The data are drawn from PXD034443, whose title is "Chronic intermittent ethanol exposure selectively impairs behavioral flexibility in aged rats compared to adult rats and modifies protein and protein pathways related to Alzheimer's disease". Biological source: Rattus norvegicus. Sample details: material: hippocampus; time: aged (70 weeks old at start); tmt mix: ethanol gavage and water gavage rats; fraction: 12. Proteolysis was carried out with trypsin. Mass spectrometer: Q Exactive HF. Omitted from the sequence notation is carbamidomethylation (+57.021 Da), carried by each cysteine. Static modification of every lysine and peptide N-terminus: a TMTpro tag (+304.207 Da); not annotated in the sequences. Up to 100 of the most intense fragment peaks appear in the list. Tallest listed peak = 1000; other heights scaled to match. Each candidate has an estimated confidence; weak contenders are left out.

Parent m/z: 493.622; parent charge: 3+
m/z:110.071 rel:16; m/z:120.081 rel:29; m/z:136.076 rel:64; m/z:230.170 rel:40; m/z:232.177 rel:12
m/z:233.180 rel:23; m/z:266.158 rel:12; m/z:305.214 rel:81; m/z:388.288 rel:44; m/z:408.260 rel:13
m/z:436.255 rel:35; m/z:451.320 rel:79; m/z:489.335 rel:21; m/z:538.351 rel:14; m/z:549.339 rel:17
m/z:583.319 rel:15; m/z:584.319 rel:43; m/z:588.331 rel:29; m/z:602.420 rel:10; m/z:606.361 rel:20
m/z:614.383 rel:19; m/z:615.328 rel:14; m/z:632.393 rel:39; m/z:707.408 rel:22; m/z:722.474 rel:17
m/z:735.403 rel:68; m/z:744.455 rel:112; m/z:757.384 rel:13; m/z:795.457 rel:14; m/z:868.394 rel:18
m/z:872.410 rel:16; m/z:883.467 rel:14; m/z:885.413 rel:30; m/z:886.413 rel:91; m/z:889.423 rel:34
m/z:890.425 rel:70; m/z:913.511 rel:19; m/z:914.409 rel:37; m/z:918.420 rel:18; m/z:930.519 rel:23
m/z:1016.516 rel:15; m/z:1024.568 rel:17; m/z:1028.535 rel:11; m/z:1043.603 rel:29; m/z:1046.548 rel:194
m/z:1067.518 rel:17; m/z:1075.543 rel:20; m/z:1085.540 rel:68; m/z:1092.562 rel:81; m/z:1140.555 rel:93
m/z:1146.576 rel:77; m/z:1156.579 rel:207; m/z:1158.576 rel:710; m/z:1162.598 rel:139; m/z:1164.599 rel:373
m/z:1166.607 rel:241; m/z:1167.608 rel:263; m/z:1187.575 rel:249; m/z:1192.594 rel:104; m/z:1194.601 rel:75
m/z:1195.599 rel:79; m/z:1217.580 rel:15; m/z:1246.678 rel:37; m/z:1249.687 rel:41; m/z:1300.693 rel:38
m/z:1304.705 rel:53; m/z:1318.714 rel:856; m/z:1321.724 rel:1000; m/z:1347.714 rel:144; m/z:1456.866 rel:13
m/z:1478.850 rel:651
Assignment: MLGEALSK plus a sodium ion in place of a proton (+21.982 Da), site not determined [40%]
Precursor neutral mass: 1477.844 Da
Annotation:
* 1478.850 = precursor
* 305.214 = intact tag
* 451.320 = y(1)
* 436.255 = b(1)
* 1043.603 = y(7)
* 930.519 = y(6)
* 606.361 = b(3)
* 549.339 = b(2)
* 722.474 = y(4)
* 538.351 = y(2)
* 757.384 = b(4)
* 408.260 = a(1)
* 1028.535 = b(7)